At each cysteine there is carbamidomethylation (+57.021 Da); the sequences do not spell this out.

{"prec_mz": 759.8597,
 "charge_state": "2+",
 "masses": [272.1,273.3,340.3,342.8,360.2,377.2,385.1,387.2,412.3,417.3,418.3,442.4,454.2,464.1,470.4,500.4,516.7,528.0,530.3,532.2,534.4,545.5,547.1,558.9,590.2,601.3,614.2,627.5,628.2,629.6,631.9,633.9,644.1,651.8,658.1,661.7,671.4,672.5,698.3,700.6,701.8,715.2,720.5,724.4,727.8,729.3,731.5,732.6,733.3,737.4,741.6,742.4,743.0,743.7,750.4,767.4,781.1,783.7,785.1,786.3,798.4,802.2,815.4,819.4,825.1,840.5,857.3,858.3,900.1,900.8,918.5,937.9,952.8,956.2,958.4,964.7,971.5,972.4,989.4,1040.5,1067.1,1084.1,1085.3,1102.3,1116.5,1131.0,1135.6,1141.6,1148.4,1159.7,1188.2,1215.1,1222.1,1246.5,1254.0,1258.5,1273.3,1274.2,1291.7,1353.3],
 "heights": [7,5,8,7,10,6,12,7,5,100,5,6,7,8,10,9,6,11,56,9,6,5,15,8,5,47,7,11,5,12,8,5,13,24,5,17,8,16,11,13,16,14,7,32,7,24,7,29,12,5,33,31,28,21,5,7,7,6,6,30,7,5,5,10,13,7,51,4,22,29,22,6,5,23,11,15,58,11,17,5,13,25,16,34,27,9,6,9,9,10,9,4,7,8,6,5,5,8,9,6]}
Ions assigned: 360.2 y3 +NAR, 417.3 y4 +G, 530.3 y5 +I, 601.3 y6 +A, 672.5 y7 +A, 786.3 y8 +N, 857.3 y9 +A, 956.2 y10 +V, 1116.5 y11 +C, 558.9 y11(2+), 651.8 y12(2+) +W, 733.3 b6, 989.4 b9 +NAA, 1102.3 b10 +I, 1273.3 b12 +GN, 840.5 y9-NH3, 385.1 b3-H2O, 644.1 b5-H2O, 715.2 b6-H2O, 971.5 b9-H2O, 418.3 y4 13C, 858.3 y9 13C, 972.4 b9-H2O 13C
Peptide: ESWCVANAAIGNAR, probability 0.99
Formula: C63H99N21O21S | Precursor mass error: +0.2 ppm | Cleavages seen: 11 of 13 | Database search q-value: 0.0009 | Species: Oryza sativa

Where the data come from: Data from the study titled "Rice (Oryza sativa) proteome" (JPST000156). The material is from Oryza sativa. Proteins were subjected to digestion with trypsin. Data were collected on LTQ Orbitrap. Fragment tolerance: 0.5 m/z.